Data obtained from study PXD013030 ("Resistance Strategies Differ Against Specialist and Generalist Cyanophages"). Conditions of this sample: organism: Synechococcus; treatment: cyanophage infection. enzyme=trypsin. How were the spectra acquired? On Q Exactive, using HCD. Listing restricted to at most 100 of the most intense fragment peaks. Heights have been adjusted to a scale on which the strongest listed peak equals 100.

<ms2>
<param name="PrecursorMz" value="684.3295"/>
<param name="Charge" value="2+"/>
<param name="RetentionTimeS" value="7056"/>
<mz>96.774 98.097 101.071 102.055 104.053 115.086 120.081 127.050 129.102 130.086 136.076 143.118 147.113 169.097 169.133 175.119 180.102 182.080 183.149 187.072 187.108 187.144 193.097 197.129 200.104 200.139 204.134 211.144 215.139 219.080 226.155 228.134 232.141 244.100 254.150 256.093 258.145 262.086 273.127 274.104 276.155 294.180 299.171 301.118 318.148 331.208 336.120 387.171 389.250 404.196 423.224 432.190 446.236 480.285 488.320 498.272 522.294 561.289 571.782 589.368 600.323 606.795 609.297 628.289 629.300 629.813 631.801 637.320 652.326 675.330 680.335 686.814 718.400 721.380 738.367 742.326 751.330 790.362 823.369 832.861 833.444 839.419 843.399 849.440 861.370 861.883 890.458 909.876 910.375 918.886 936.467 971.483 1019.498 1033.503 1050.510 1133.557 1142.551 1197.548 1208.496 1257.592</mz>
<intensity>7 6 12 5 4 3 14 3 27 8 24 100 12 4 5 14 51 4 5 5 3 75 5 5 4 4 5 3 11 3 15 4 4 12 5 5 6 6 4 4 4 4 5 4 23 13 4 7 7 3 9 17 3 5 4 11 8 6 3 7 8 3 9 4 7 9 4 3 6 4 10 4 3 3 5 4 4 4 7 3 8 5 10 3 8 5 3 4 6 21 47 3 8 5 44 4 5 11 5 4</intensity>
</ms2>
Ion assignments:
- 147.11: y1 +K
- 276.16: y2 +E
- 423.22: y3 +F
- 522.29: y4 +V
- 637.32: y5 +D
- 738.37: y6 +T
- 839.42: y7 +T
- 936.47: y8 +P
- 1050.51: y9 +N
- 1197.55: y10 +M(+15.99)
- 318.15: b2 +(+57.02)-LM(+15.99)
- 432.19: b3 +N
- 129.10: y1-H2O
- 130.09: y1-NH3
- 258.15: y2-H2O
- 254.15: b2-CH4SO
- 143.12: a1
- 404.20: a3
- 652.33: precursor-CH4SO++
- 675.33: precursor-H2O++
- 102.06: E immonium
- 104.05: M immonium
- 120.08: F immonium
Putative IDs:
#1 (+57.02)-LM(+15.99)NPTTDVFEK (highly likely)
Modifications: carbamidomethylation on the N-terminus and oxidation on M2
Formula: C59H94N14O21S
Calculated monoisotopic mass: 1366.6439 Da
Explained intensity: 39%
Bonds covered: 10 of 10
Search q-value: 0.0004